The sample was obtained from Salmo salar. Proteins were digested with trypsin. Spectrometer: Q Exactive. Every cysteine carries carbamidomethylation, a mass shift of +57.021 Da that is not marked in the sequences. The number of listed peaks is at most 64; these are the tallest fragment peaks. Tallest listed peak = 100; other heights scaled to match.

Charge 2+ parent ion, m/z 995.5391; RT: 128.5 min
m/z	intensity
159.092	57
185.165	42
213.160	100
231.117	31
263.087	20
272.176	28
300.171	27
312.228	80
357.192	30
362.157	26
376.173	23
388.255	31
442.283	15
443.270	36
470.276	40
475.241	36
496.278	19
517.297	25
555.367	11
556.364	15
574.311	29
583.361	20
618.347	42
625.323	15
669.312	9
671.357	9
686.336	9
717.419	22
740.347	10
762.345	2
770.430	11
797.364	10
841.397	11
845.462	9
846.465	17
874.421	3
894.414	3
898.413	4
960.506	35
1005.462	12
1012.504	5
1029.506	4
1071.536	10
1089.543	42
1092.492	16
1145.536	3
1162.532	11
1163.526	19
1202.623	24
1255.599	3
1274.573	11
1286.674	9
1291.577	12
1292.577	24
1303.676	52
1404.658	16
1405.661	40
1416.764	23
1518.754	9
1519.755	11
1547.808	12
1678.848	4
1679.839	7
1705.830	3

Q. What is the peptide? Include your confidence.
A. IVVMMITLENEVTELQK
Probability: 0.90

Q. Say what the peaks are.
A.
y3: 388.255
y4: 517.297
y5: 618.347
y6: 717.419
y7: 846.465
y8: 960.506
y9: 1089.543
y10: 1202.623
y11: 1303.676
y12: 1416.764
y13: 1547.808
y14: 1678.848
b2: 213.160
b3: 312.228
b4: 443.270
b5: 574.311
y9-18: 1071.536
b7-18: 770.430
a2: 185.165
VM internal: 231.117
MM internal: 263.087
VMM internal: 362.157
MMI internal: 376.173
VMMI internal: 475.241
y14 M+1: 1679.839
Further peaks fit a co-eluting peptide: LGIWIIEASYTDEFTTK (2+), giving b4 470.276, y4 496.278, b5 583.361, y5 625.323, y6 740.347, y7 841.397, y10 1162.532, y11 1291.577, y12 1404.658